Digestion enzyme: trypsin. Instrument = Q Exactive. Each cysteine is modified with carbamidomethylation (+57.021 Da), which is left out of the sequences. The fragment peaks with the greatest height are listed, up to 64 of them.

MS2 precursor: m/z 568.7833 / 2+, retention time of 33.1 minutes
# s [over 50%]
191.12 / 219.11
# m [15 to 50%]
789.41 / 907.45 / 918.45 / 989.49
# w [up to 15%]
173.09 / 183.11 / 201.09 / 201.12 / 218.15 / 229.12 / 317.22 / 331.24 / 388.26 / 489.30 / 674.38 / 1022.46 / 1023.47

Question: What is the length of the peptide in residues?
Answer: Residues: 11.

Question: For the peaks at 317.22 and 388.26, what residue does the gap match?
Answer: The step is 71.04; alanine (A) has residue mass 71.04 and matches it.

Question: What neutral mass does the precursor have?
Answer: Evaluating 2 × (m/z − 1.00728) gives 1135.552 Da.

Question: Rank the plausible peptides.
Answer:
  FAEDANTAVAK (99%)

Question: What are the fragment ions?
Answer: 218.15 [y2], 317.22 [y3], 388.26 [y4], 489.30 [y5], 674.38 [y7], 789.41 [y8], 918.45 [y9], 989.49 [y10], 219.11 [b2], 201.12 [y2-NH3], 191.12 [a2], 173.09 [int TA], 201.09 [int AE]

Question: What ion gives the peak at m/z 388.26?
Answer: Ion y4 is the peak at m/z 388.26: the last 4 residues (AVAK), charge 1+.

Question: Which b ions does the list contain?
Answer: b2.

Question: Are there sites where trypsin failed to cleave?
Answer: Missed sites: 0.

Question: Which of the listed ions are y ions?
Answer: y2, y3, y4, y5, y7, y8, y9 and y10.